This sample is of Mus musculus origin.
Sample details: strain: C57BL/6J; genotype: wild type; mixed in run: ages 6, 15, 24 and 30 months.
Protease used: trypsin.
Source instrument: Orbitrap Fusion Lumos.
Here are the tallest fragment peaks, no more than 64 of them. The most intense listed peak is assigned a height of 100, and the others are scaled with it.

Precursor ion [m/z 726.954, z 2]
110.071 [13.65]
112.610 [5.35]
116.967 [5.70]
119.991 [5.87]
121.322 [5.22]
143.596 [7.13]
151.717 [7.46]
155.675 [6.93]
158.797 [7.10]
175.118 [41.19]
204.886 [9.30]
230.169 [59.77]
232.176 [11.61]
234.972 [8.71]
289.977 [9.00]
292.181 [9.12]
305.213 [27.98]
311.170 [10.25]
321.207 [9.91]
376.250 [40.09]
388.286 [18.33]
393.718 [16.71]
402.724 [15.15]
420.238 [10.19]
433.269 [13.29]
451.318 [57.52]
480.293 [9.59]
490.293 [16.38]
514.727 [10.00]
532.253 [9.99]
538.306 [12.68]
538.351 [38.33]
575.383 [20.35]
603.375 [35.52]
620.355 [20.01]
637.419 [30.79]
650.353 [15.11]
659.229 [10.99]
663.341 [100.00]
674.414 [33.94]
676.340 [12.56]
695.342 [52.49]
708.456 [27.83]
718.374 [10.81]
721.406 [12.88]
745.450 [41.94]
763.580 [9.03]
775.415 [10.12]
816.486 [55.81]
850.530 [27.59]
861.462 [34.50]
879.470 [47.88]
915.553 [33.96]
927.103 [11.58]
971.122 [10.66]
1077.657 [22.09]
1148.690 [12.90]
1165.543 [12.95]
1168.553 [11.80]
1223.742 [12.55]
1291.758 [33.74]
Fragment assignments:
451.318  y1 +K(tmtpro)
538.351  y2 +S
637.419  y3 +V
708.456  y4 +A
850.530  y6 +AA
1077.657  y9 +GGI
376.250  b1 +(tmtpro)-A
433.269  b2 +G
490.293  b3 +G
603.375  b4 +I
674.414  b5 +A
745.450  b6 +A
816.486  b7 +A
915.553  b8 +V
575.383  a4
305.213  tag ion
Peptide matches:
* (tmtpro)-AGGIAAAVSK(tmtpro) - 0.99
Mods: a TMTpro tag on the N-terminus and a TMTpro tag on K10
Formula: C52[13C]14H115N13[15N]4O18
Calculated monoisotopic mass: 1451.8957 Da
Explained intensity: 40%
Cleavages seen: 9 of 9
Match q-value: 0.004
Source protein: ADP/ATP translocase 1 (Slc25a4, P48962)
Location: 14-23
Stretches of unproven order: none